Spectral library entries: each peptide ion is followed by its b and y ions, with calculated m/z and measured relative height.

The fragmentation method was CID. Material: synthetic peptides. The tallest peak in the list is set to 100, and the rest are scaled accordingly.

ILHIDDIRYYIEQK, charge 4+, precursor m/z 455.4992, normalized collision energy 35
138.0893	1	y2++
147.1128	1	y1
202.6106	1	y3++
227.1754	1	b2
239.1628	2	b4++
259.1526	2	y4++
275.1714	6	y2
296.6763	3	b5++
326.1907	1	b8+++
340.6843	1	y5++
354.1898	11	b6++
364.2343	7	b3
371.5415	1	y8+++
380.5451	1	b9+++
404.2140	9	y3
410.7318	1	b7++
448.2261	1	y10+++
477.3184	1	b4
485.9208	3	y11+++
488.7823	1	b8++
500.2665	4	y7++
515.6085	1	b12+++
517.2980	4	y4
531.6071	13	y12+++
556.8086	53	y8++
558.2946	8	b13+++
569.3018	100	y13+++
570.3140	21	b9++
592.3453	1	b5
614.3220	10	y9++
651.8457	33	b10++
671.8355	9	y10++
680.3614	1	y5
707.3723	3	b6
708.3877	10	b11++
728.3776	9	y11++
772.9090	3	b12++
820.4564	1	b7
843.4247	1	y6
999.5258	1	y7
1139.6207	1	b9
1302.6841	1	b10

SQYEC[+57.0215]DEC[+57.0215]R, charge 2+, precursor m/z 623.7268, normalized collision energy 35
175.1190	1	y1
216.0979	27	b2
290.1132	1	y4++
335.1496	9	y2
370.1285	1	y5++
379.1612	13	b3
464.1922	6	y3
508.2038	10	b4
516.1815	17	y7++
579.2191	11	y4
580.2108	5	y8++
668.2344	4	b5
739.2498	33	y5
783.2614	4	b6
868.2924	40	y6
912.3040	4	b7
1031.3557	100	y7
1072.3346	3	b8
1159.4143	1	y8

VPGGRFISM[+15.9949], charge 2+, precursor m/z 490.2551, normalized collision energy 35
166.0532	2	y1
197.1284	2	b2
234.1399	1	b5++
253.0853	4	y2
254.1499	1	b3
311.1714	1	b4
335.1731	1	y5++
364.2161	1	b7++
366.1693	1	y3
392.1945	1	y7++
407.7321	1	b8++
440.7209	100	y8++
467.2725	1	b5
513.2377	1	y4
614.3409	1	b6
669.3389	1	y5
726.3604	1	y6
727.4250	5	b7
783.3818	11	y7
814.4570	2	b8
880.4346	3	y8

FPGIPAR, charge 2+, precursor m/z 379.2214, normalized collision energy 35
175.1190	1	y1
245.1284	11	b2
246.1561	2	y2
257.1608	1	y5++
302.1499	3	b3
305.6872	100	y6++
343.2088	34	y3
415.2340	11	b4
456.2929	3	y4
513.3143	45	y5
583.3239	1	b6
610.3671	6	y6

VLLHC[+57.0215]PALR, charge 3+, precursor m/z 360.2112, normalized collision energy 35
144.6051	1	y2++
175.1190	2	y1
180.1237	1	y3++
213.1598	59	b2
228.6501	6	y4++
232.1550	1	b4++
288.2030	5	y2
308.6654	10	y5++
312.1703	7	b5++
326.2438	1	b3
360.6967	1	b6++
377.1949	14	y6++
396.2153	3	b7++
452.7573	1	b8++
456.2929	16	y4
463.3027	4	b4
490.2789	100	y8++
616.3235	17	y5
623.3334	2	b5
753.3824	1	y6
791.4233	1	b7

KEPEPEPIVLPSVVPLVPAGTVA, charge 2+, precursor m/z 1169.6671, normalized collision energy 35
347.1925	1	y4
355.1976	1	b3
418.2296	1	y5
484.2402	3	b4
515.2824	51	y6
581.2930	1	b5
614.3508	6	y7
615.3425	3	b11++
708.3926	5	b13++
710.3356	6	b6
727.4349	4	y8
757.9269	4	b14++
806.4532	8	b15++
807.3883	5	b7
824.4876	43	y9
862.9953	8	b16++
912.5295	38	b17++
920.4724	8	b8
923.5560	18	y10
996.5745	9	b19++
1019.5408	28	b9
1022.6245	8	y11
1025.0852	10	b20++
1075.6090	13	b21++
1109.6565	6	y12
1125.1432	40	b22++
1132.6249	58	b10
1206.7092	36	y13
1229.6776	3	b11
1316.7096	3	b12
1319.7933	17	y14
1415.7781	24	b13
1418.8617	2	y15
1514.8464	82	b14
1531.9458	1	y16
1611.8993	5	b15
1628.9985	4	y17
1724.9833	7	b16
1824.0518	100	b17
1855.0939	3	y19
1921.1045	1	b18
1992.1416	1	b19

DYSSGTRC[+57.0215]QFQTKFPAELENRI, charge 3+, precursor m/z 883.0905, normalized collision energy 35
266.1479	1	y4++
279.0975	1	b2
288.2030	1	y2
366.1296	1	b3
384.1696	1	b7++
387.2112	1	y6++
402.2459	6	y3
453.1616	1	b4
464.1849	1	b8++
471.2562	3	y8++
510.1831	1	b5
528.2142	1	b9++
531.2885	2	y4
544.7904	5	y9++
601.7484	1	b10++
608.8379	2	y10++
611.2308	1	b6
644.3726	9	y5
659.3617	2	y11++
665.7776	1	b11++
716.3015	5	b12++
723.3910	2	y12++
767.3318	5	b7
773.4152	5	y6
780.3490	3	b13++
796.9252	8	y13++
853.8832	67	b14++
860.9545	6	y14++
902.4096	1	b15++
927.3625	1	b8
937.9282	1	b16++
940.9698	3	y15++
941.5051	100	y8
1002.4495	4	b17++
1019.0204	1	y16++
1055.4211	7	b9
1069.5442	1	y17++
1088.5735	45	y9
1098.0549	4	y18++
1123.5128	7	b19++
1141.5709	4	y19++
1180.5342	1	b20++
1202.4895	9	b10
1216.6685	5	y10
1258.5848	1	b21++
1266.6187	1	y21++
1317.7162	5	y11
1330.5481	12	b11
1431.5957	9	b12
1445.7747	1	y12
1559.6907	4	b13
1592.8431	1	y13
1706.7592	1	b14
1880.9324	1	y15

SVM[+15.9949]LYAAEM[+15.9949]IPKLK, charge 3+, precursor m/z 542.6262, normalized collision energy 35
187.1077	5	b2
243.1759	1	y4++
260.1969	1	y2
334.1431	3	b3
373.2357	1	y6++
388.2918	1	y3
437.7570	1	y7++
447.2272	1	b4
473.2755	2	y8++
485.3446	5	y4
508.7941	5	y9++
590.3257	11	y10++
598.4286	1	y5
610.2905	1	b5
646.8678	20	y11++
681.3276	1	b6
683.8409	1	b12++
720.3855	100	y12++
740.3829	1	b13++
745.4641	1	y6
752.3647	1	b7
769.9197	1	y13++
874.5067	1	y7
881.4073	1	b8
945.5438	1	y8
1016.5809	1	y9
1028.4427	1	b9
1141.5269	1	b10
1179.6442	1	y10

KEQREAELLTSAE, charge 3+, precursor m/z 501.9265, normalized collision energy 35
148.0604	8	y1
219.0975	5	y2
258.1448	1	b2
306.1296	2	y3
336.1772	1	b5++
371.6957	1	b6++
386.2034	1	b3
407.1772	3	y4
436.2170	1	b7++
492.7591	4	b8++
520.2613	1	y5
542.3045	1	b4
549.3011	7	b9++
559.7880	1	y10++
599.8250	10	b10++
623.8173	1	y11++
633.3454	1	y6
643.3409	19	b11++
678.8595	100	b12++
688.3386	2	y12++
742.3842	1	b6
762.3880	1	y7
833.4251	1	y8
871.4268	1	b7
984.5109	1	b8
1097.5950	1	b9
1198.6426	1	b10
1285.6747	1	b11

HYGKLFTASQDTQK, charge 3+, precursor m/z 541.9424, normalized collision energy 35
188.6132	1	y3++
243.6266	2	b4++
246.1266	1	y4++
275.1714	4	y2
300.1686	3	b5++
301.1295	52	b2
310.1559	2	y5++
353.6719	2	y6++
358.1510	4	b3
373.7029	22	b6++
376.2191	57	y3
389.1905	4	y7++
424.2267	10	b7++
439.7143	3	y8++
459.7452	12	b8++
486.2459	16	b4
491.2460	19	y4
503.2613	12	b9++
567.2905	6	b10++
569.7906	3	y10++
599.3300	8	b5
619.3046	17	y5
624.8040	100	b11++
633.8381	8	y11++
662.3488	71	y12++
675.3279	12	b12++
706.3366	89	y6
739.3572	30	b13++
743.8804	97	y13++
746.3984	17	b6
777.3737	71	y7
847.4461	4	b7
878.4214	46	y8
918.4832	6	b8
1005.5153	1	b9
1025.4899	12	y9
1133.5739	1	b10
1138.5739	5	y10
1248.6007	1	b11
1349.6484	1	b12

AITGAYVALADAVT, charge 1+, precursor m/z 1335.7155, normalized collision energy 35
405.1980	1	y4
414.2347	1	b5
577.2980	1	b6
589.3192	1	y6
660.3563	1	y7
676.3665	2	b7
747.4036	5	b8
759.4247	1	y8
860.4876	7	b9
922.4880	1	y9
931.5247	12	b10
993.5251	1	y10
1046.5516	10	b11
1050.5466	1	y11
1117.5887	37	b12
1151.5942	1	y12
1216.6572	100	b13
1264.6783	1	y13

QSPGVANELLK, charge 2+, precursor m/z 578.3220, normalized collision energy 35
216.0979	6	b2
260.1969	1	y2
308.6869	1	y5++
313.1506	1	b3
344.2054	1	y6++
370.1721	1	b4
373.2809	1	y3
422.2504	1	y8++
469.2405	2	b5
470.7767	100	y9++
502.3235	1	y4
514.2928	1	y10++
540.2776	1	b6
616.3665	5	y5
654.3206	1	b7
687.4036	39	y6
783.3632	1	b8
786.4720	2	y7
843.4935	1	y8
896.4472	1	b9
940.5462	28	y9
1009.5313	1	b10
1027.5782	1	y10

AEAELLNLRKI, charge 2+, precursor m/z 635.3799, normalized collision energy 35
201.0870	22	b2
260.1969	9	y2
272.1241	16	b3
322.2161	1	y5++
378.7581	3	y6++
401.1667	19	b4
416.2980	22	y3
435.3002	17	y7++
499.8215	20	y8++
505.7851	2	b9++
514.2507	18	b5
529.3820	25	y4
535.3400	100	y9++
569.8326	12	b10++
599.8613	16	y10++
627.3348	21	b6
643.4250	59	y5
741.3777	6	b7
756.5090	76	y6
854.4618	5	b8
869.5931	45	y7
998.6357	12	y8
1010.5629	30	b9
1069.6729	13	y9
1138.6578	2	b10